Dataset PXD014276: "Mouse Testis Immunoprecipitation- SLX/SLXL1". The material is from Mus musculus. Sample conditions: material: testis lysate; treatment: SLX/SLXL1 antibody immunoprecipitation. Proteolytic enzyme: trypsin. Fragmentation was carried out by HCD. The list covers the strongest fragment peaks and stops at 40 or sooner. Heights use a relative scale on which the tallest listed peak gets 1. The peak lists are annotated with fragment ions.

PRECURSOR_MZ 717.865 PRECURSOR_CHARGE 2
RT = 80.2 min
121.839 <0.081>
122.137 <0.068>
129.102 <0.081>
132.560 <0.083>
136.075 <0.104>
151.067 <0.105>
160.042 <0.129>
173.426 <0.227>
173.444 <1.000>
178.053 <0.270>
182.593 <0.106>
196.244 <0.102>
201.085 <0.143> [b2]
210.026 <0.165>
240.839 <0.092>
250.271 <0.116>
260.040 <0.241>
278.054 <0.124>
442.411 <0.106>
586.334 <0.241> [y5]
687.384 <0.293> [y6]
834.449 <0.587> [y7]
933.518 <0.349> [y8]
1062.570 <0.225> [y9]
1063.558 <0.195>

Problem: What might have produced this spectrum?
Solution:
- EAATEVFTPVQSR (prob. 0.99)

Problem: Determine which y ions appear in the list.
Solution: y5, y6, y7, y8 and y9.

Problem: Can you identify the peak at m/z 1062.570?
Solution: mz=1062.570; ion=y9; description=the last 9 residues (EVFTPVQSR), charge 1+

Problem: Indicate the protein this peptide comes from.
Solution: Zinc finger protein 541 (Znf541, Q0GGX2), residues 343 to 355.